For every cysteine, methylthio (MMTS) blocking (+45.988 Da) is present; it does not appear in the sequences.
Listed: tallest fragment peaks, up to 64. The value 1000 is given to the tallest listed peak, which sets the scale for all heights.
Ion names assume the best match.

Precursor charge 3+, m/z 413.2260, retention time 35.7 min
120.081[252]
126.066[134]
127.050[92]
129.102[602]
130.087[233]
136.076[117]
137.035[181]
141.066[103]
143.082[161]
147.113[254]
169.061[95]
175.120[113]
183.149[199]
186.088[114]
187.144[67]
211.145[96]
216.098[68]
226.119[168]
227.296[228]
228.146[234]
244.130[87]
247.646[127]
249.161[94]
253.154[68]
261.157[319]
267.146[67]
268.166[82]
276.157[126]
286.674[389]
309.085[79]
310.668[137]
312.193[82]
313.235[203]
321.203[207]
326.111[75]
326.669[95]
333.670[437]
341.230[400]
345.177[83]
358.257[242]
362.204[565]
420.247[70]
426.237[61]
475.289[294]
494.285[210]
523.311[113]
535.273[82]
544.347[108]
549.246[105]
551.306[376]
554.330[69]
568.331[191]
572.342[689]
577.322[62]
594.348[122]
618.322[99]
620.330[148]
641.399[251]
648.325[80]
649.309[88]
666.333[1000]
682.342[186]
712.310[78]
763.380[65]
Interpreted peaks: {"y1-H2O": 129.10, "y1-NH3": 130.09, "y1": 147.11, "PL-CO internal": 183.15, "PL internal": 211.15, "TN internal": 216.10, "b2": 228.15, "y2-NH3": 244.13, "b4^2": 247.65, "y2": 261.16, "IH[+15.9949] internal": 267.15, "b5^2": 276.16, "y5^2": 286.67, "PLT internal": 312.19, "a3": 313.24, "H[+15.9949]GD internal": 326.11, "b6^2": 333.67, "b3": 341.23, "y3-NH3": 345.18, "y3": 362.20, "PLTN internal": 426.24, "y4": 475.29, "b4": 494.29, "a5": 523.31, "b5": 551.31, "y5-H2O": 554.33, "y5": 572.34, "b6-H2O": 648.33, "b6-NH3": 649.31, "b6": 666.33, "b7": 763.38}
Assignment: RAIH[+15.9949]GDPLTNK
Assignment confidence: 0.90
Modified residues: oxidation on H4
Calculated mass: 1236.6575 Da
Precursor mass error: -1.1 ppm
Residues whose order the peaks leave open: R1-A2

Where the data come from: Taxon: Arabidopsis thaliana. Conditions of this sample: strain: Col-0; material: seedlings, 7-day-old; extract: streptavidin pull-down of biotinylated proteins, on-bead trypsin digest. Digestion was done with trypsin. Setup: Orbitrap Exploris 480, HCD.